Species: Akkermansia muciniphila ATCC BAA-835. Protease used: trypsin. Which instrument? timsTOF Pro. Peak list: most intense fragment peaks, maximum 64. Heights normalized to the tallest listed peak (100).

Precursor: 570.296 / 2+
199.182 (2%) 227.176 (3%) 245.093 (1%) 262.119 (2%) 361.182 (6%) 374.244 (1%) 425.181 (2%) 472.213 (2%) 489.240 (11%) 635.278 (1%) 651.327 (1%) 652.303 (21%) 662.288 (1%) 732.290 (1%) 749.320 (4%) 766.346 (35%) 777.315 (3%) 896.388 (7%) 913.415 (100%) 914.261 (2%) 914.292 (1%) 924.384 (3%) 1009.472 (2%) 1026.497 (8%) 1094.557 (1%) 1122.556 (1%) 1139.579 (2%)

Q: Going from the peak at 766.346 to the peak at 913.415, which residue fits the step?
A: With a residue mass of 147.068, phenylalanine (F) matches the gap of 147.069.

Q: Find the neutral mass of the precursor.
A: 1138.577 Da, which is the difference m/z − 1.00728 multiplied by 2.

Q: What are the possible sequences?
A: LIFNYQGER
Chance of being right: 99%
Alternative assignments: none close

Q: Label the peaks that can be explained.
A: 361.182 = y(3); 489.240 = y(4); 652.303 = y(5); 766.346 = y(6); 913.415 = y(7); 1026.497 = y(8); 227.176 = b(2); 374.244 = b(3); 472.213 = y(4)-NH3; 635.278 = y(5)-NH3; 749.320 = y(6)-NH3; 896.388 = y(7)-NH3; 1009.472 = y(8)-NH3; 199.182 = a(2); 1139.579 = precursor; 262.119 = FN internal; 425.181 = FNY internal

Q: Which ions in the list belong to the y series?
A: y3, y4, y5, y6, y7 and y8.

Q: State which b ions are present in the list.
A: b2 and b3.

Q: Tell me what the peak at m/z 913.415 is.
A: At m/z 913.415 the ion is y(7), which denotes the last 7 residues (FNYQGER), charge 1+.